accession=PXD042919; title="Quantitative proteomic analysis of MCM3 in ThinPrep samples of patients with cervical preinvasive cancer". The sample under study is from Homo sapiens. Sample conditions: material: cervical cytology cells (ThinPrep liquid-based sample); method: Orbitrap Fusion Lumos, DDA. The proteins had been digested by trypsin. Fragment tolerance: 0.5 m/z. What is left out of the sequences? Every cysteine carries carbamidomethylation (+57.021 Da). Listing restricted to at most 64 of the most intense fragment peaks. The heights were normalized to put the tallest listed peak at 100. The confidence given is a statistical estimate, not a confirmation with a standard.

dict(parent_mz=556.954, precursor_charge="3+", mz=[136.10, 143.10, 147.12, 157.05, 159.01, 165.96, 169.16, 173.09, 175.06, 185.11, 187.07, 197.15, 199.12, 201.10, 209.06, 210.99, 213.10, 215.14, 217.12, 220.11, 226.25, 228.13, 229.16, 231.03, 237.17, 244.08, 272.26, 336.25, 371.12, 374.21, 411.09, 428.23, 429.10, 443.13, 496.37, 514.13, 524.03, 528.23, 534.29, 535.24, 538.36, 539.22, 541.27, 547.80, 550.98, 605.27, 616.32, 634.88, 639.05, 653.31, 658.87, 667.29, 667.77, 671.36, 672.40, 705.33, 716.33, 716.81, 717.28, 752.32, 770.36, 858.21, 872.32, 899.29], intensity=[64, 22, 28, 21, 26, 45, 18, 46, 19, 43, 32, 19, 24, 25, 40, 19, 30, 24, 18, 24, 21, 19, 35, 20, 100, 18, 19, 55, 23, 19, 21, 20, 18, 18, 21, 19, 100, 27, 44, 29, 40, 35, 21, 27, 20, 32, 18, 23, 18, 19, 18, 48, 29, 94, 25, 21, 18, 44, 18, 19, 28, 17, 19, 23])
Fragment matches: {"524.03": "y13+++", "237.17": "b2", "671.36": "y5", "336.25": "b3", "667.29": "y11++", "165.96": "y1", "716.81": "y12++", "534.29": "y4", "209.06": "a2", "770.36": "y6", "672.40": "y5 isotope", "899.29": "b8", "550.98": "precursor-H2O+++", "752.32": "b7 or b13++", "197.15": "b4++", "653.31": "y5-H2O", "639.05": "y10++"}
Suggested sequence: VHVGDEDFVHLRVF
Match probability: 0.99
Calculated monoisotopic mass: 1667.8420 Da | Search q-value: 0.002 | From protein: Cystatin-B (CSTB, P04080) | Species: Homo sapiens | Precursor neutral mass: 1667.840 Da | Residues the ladder does not order: D5-F8, L11-V13